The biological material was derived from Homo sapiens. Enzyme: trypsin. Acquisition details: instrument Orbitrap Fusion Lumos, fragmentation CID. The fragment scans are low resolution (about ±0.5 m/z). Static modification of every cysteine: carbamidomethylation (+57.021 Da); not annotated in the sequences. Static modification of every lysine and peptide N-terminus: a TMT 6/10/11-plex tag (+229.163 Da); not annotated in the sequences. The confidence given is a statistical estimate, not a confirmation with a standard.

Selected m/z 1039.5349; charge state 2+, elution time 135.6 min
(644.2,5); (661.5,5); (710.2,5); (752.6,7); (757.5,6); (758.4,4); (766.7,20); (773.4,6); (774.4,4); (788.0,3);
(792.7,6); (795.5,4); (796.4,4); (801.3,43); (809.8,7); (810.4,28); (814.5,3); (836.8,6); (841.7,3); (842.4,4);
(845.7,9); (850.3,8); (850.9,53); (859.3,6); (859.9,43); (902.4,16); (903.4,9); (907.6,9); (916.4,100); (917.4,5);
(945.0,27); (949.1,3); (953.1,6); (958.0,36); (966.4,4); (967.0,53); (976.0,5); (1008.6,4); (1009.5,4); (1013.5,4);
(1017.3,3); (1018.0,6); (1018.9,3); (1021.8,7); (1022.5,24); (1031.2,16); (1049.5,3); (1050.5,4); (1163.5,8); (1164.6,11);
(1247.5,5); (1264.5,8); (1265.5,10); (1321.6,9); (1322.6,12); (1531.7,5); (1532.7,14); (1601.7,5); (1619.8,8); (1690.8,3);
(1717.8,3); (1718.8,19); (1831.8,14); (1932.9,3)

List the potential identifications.
REEEEFNTGPLSVLTQ - firm, 99%

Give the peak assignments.
- 644.2: b3
- 757.5: y7
- 766.7: b11(2+)
- 773.4: b4
- 774.4: b4 isotope
- 814.5: y8
- 859.9: b13(2+)
- 902.4: b5
- 903.4: b5 isotope
- 916.4: b14(2+)
- 967.0: b15(2+)
- 1049.5: b6
- 1163.5: b7
- 1247.5: b8-NH3
- 1264.5: b8
- 1321.6: b9
- 1531.7: b11
- 1601.7: b12-NH3
- 1717.8: b13

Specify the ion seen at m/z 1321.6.
That's b9 at m/z 1321.6, in other words the first 9 residues (REEEEFNTG), charge 1+.

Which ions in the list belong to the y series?
y7 and y8.

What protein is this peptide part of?
Small nuclear ribonucleoprotein Sm D2 (SNRPD2, P62316), residues 19 to 34.